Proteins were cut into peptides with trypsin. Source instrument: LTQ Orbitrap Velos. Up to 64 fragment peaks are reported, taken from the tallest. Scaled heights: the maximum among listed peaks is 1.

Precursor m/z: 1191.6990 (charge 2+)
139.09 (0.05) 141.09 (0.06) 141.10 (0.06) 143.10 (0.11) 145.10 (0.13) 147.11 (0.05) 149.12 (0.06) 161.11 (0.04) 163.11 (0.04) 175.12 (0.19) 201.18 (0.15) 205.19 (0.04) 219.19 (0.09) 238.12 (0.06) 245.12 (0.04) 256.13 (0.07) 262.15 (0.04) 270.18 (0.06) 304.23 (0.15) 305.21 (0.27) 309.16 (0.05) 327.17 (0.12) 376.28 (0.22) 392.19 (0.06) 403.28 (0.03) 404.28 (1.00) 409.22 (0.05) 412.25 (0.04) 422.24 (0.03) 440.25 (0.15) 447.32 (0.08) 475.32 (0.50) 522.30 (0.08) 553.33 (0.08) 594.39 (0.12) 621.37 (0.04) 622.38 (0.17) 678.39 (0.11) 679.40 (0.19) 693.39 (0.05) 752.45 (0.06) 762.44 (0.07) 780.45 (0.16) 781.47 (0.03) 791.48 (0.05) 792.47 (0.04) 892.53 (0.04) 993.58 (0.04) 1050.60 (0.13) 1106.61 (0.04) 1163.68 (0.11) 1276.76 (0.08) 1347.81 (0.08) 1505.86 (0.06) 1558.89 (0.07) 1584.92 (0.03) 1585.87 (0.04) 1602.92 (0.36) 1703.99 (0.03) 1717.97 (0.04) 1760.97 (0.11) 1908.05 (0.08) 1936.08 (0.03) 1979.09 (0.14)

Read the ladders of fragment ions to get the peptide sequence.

Charge 2+ and m/z 1191.6990 put the neutral mass of the precursor at 2381.383 Da.

y ions read from the C-terminal end; the starting point is water plus a proton (19.018):
y1 175.12: +156.10 = R
y2 262.15: +87.03 = S
y3 409.22: +147.07 = F
y4 522.30: +113.08 = L/I
y5 621.37: +99.07 = V
y6 678.39: +57.02 = G
y7 791.48: +113.09 = L/I
y8 892.53: +101.05 = T
y9 993.58: +101.05 = T
y10 1050.60: +57.02 = G
y11 1163.68: +113.08 = L/I
y12 1276.76: +113.08 = L/I
y13 1347.81: +71.05 = A
y15 1505.86: +158.05 = a gap that may be A + S, or G + T (this step gives no order)
y16 1602.92: +97.06 = P
y18 1760.97: +158.05 = a gap that may be A + S, or G + T (this step gives no order)
y19 1908.05: +147.08 = F
y20 1979.09: +71.04 = A
Last y ion to MH+: 403.30 = V with the terminal +304.21

b series, read from the N-terminus, starting from a proton (1.007):
b1 404.28: +403.27 = V with the terminal +304.21
b2 475.32: +71.04 = A
b3 622.38: +147.06 = F
b4 679.40: +57.02 = G
b5 780.45: +101.05 = T
b? 1106.61: +326.16 = residues left unassigned

Partial sequence: (itraq8)-VAFGTP[158.05 Da]ALLGTTLGVLFSR. L stands for leucine or isoleucine, which have the same mass.

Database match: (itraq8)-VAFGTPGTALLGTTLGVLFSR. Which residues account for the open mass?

158.05 Da is GT, whose residues add up to 158.069.
Total: 2381.363 Da calculated, 2381.383 Da from the precursor.

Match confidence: strong, 90%
Fragment assignments:
175.12	y1
238.12	internal GTP-H2O
245.12	y2-NH3
256.13	internal GTP
262.15	y2
270.18	internal LGV
305.21	tag ion
327.17	internal PGTA
376.28	a1
392.19	y3-NH3
404.28	b1
409.22	y3
440.25	internal PGTAL
447.32	a2
475.32	b2
522.30	y4
553.33	internal PGTALL
594.39	a3
621.37	y5
622.38	b3
678.39	y6
679.40	b4
762.44	b5-H2O
780.45	b5
791.48	y7
892.53	y8
993.58	y9
1050.60	y10
1106.61	b9
1163.68	y11
1276.76	y12
1347.81	y13
1505.86	y15
1584.92	y16-H2O
1585.87	y16-NH3
1602.92	y16
1703.99	y17
1760.97	y18
1908.05	y19
1979.09	y20